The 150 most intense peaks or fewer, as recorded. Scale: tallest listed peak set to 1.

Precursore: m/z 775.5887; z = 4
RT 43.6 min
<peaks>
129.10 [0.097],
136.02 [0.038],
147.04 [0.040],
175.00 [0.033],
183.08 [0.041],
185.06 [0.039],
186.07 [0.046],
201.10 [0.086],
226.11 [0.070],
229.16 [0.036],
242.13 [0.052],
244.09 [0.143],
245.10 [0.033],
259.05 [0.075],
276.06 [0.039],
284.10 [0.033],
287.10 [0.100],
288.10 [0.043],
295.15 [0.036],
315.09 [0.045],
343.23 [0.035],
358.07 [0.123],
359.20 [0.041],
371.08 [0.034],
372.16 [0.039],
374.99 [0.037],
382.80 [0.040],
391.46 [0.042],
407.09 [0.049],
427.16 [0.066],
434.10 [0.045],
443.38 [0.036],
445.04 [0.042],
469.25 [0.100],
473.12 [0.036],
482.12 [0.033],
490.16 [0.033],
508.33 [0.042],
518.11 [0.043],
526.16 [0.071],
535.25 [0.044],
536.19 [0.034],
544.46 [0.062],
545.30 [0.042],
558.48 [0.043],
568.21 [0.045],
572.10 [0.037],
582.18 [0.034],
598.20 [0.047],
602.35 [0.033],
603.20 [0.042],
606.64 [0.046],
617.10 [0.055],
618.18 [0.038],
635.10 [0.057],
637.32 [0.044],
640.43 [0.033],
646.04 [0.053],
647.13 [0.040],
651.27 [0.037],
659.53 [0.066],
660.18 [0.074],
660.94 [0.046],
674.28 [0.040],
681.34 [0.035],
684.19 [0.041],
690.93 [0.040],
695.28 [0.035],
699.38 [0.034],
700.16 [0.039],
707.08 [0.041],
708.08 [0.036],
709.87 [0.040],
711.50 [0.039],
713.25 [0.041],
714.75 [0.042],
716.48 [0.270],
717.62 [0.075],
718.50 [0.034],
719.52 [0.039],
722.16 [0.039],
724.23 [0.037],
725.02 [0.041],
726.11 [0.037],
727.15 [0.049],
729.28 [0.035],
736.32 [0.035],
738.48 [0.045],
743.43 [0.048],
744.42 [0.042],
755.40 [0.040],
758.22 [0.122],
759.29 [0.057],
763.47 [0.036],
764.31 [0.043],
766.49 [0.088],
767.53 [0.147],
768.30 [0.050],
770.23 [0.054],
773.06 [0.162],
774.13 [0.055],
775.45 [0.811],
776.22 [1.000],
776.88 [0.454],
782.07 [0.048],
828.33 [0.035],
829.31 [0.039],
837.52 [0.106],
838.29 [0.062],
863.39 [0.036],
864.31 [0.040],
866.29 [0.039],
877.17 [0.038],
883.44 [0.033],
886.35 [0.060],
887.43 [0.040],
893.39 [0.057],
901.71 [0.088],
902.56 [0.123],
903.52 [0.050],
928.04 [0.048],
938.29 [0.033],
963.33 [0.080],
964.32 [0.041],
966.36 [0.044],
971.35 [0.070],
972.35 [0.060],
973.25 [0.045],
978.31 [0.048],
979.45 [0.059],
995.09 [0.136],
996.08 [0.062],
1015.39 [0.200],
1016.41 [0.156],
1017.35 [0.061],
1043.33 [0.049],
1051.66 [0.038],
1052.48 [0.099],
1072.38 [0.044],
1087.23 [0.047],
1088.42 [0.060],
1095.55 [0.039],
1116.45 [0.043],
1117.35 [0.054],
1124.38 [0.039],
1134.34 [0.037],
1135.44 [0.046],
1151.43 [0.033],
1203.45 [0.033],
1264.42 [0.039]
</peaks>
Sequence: EVM[Oxidation]C[Carbamidomethyl]VM[Oxidation]QSNGEEEILDDSDC[Carbamidomethyl]KEPKPK - near certain
PTMs: oxidation on M3, carbamidomethylation on C4, oxidation on M6 and carbamidomethylation on C20 | Chemical formula: C124H203N33O51S4 | Precursor error: +2.2 ppm | Share of listed intensity explained: 17% | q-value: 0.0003 | Protein: Peptidase M12B domain-containing protein (A0A913XMS5) | Residues: 865-890 | Precursor neutral mass: 3098.326 Da | Stretches of unproven order: E1-V2, M3-V5, M6-Q7, S8-N9, G10-E11, L15-D16, S18-D19, C20-E22
Peak identities: 147.04 y1, 244.09 y2, 372.16 y3, 469.25 y4, 886.35 y7, 1088.42 y9, 1203.45 y10, 716.48 y12++, 773.06 y13++, 837.52 y14++, 901.71 y15++, 995.09 y17++, 1095.55 y19++, 229.16 b2, 635.10 b5, 129.10 y1-H2O, 358.07 b3-H2O, 201.10 a2, 359.20 b3-H2O isotope, 887.43 y7 isotope

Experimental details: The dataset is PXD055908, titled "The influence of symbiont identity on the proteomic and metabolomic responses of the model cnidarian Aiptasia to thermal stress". The sample was obtained from Exaiptasia diaphana. Sample details: material: host tissue fraction (symbionts removed). The proteins were cleaved with trypsin. Instrument and fragmentation method: Orbitrap Fusion Lumos, HCD. The fragment scans are low resolution (about ±0.5 m/z).